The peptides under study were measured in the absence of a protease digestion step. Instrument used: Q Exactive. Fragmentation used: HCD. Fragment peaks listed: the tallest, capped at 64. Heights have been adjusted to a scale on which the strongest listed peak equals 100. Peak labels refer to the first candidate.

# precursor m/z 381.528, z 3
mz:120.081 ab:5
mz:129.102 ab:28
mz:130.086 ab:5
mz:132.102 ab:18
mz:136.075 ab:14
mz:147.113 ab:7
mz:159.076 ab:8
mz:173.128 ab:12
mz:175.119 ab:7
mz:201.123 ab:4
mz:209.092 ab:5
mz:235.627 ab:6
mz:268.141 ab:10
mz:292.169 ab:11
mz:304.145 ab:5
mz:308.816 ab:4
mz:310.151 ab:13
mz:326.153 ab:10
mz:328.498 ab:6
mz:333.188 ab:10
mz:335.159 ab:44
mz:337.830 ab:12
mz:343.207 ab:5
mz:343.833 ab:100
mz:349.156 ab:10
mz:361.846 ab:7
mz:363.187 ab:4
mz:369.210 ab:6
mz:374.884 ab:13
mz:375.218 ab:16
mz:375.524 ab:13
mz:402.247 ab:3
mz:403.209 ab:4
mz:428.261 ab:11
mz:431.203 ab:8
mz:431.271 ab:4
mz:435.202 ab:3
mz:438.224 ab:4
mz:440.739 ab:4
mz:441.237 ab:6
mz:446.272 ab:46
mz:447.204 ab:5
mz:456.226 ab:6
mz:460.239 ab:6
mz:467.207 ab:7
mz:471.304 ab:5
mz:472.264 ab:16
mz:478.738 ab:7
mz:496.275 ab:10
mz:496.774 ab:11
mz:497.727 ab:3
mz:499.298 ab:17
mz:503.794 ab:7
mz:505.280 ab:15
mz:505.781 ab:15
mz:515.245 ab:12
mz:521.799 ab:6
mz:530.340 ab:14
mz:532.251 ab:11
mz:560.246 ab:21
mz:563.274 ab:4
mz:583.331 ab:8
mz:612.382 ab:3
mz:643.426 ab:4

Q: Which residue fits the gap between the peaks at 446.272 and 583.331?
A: The gap comes to 137.059. The residue that fits is histidine (H), residue mass 137.059.

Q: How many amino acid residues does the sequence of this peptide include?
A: A total of 9 residues.

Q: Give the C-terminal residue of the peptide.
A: Leucine or isoleucine (L/I)

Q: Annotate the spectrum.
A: 132.102 (y1) | 446.272 (y4) | 583.331 (y5) | 292.169 (y5²⁺) | 438.224 (y7²⁺) | 268.141 (b2) | 431.203 (b3) | 560.246 (b4) | 349.156 (b5²⁺) | 428.261 (y4-H2O) | 447.204 (b7-NH3²⁺) | 497.727 (b8-NH3²⁺) | 403.209 (a3) | 532.251 (a4) | 375.524 (precursor-H2O³⁺) | 136.075 (Imm-Y)

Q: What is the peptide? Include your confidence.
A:
#1 (-17.03)-QRYEHGRTL: confident

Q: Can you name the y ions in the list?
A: y1, y4, y5 and y7.